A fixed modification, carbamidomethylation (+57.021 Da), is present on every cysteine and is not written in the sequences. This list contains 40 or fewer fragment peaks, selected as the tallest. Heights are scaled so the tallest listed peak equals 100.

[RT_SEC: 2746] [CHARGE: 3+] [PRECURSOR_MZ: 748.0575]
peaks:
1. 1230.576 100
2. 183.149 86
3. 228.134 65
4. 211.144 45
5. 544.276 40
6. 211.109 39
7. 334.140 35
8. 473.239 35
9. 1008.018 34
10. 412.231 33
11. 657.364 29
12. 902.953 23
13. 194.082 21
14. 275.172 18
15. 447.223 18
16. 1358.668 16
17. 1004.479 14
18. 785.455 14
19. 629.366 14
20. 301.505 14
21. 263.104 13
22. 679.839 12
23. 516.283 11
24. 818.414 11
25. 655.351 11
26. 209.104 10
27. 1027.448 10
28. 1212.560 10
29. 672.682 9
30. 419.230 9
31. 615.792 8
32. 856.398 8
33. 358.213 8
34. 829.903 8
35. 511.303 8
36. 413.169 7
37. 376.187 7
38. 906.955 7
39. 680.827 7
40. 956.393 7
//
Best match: VQPIFDALKPEGEYGSVHAGK (99%)
Share of listed intensity explained: 85%
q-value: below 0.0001
Measured neutral mass: 2241.151 Da
Stretches of unproven order: V1-Q2, P3-I4, F5-L8, P10-E11, G12-E13, G15-S16, A19-K21
Assigned peaks: 183.15 (int(PI-CO)), 209.10 (int(HA)), 211.11 (b2-NH3), 211.14 (int(PI)), 228.13 (b2), 263.10 (int(FD)), 275.17 (y3), 334.14 (int(FDA)), 358.21 (int(PIF)), 376.19 (int(IFD)), 412.23 (y4), 413.17 (int(PEGE)), 447.22 (int(IFDA)), 473.24 (int(PIFD)), 511.30 (y5), 544.28 (int(PIFDA)), 615.79 (y12^2), 655.35 (y7), 657.36 (int(PIFDAL)), 679.84 (y13^2), 818.41 (y8), 902.95 (y17^2), 906.96 (b17-H2O^2), 1004.48 (y10), 1008.02 (y19^2), 1212.56 (y12-H2O), 1230.58 (y12), 1358.67 (y13)

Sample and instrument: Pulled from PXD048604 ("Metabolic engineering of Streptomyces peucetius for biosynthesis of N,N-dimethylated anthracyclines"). The sample material stems from Streptomyces peucetius subsp. caesius. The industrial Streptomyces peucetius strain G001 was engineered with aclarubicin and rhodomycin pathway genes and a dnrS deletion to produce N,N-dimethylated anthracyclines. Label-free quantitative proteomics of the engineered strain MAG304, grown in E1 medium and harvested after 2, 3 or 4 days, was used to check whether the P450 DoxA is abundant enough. Proteins were digested with trypsin. Precursors were fragmented using HCD; instrument: Q Exactive HF.